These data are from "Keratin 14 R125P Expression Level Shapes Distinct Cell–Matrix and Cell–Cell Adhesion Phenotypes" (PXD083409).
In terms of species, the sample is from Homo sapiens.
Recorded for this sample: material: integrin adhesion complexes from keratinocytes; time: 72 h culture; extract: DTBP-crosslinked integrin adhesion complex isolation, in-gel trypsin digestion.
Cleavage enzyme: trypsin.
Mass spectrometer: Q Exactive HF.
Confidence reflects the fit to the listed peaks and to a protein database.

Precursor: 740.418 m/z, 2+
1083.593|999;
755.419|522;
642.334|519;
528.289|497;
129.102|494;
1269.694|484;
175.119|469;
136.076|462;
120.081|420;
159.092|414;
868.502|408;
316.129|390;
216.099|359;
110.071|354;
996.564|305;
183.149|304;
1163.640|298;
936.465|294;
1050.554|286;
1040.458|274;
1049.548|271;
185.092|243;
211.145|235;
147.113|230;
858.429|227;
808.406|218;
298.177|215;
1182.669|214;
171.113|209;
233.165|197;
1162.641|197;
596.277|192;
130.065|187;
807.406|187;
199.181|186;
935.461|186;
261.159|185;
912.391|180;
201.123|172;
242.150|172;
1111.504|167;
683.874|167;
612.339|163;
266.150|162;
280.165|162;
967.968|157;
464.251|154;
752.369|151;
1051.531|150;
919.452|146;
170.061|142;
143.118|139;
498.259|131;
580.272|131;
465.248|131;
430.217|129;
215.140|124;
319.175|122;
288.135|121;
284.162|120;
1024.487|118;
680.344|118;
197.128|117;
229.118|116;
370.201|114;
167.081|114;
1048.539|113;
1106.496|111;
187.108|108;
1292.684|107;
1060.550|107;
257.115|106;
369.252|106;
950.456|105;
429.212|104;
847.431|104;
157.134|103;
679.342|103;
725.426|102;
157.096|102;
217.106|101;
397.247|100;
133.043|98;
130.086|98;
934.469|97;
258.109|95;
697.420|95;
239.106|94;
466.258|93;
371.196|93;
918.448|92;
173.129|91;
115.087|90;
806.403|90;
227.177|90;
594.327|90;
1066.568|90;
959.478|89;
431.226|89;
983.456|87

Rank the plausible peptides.
1) LPSVSQLINPQQR (99%)

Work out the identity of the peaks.
y1 175.12; a2 183.15; b2 211.15; int. PSV-H2O 266.15; b3-H2O 280.17; int. PSV 284.16; b3 298.18; a4 369.25; int. PSVS 371.20; b4 397.25; y4 528.29; b6-H2O 594.33; b6 612.34; y5 642.33; y12 2+ 683.87; b7 725.43; y6 755.42; y7 868.50; y8 996.56; y9-NH3 1066.57; y9 1083.59; y10 1182.67; y11 1269.69

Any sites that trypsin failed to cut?
None present.

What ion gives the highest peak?
Peak m/z 1083.593 -> y9: the last 9 residues (SQLINPQQR), charge 1+.

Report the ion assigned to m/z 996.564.
The peak at m/z 996.564 is the ion y8, which here means the last 8 residues (QLINPQQR), charge 1+.

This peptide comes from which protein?
Tumor protein 63 (TP63, Q9H3D4), residues 475 to 487.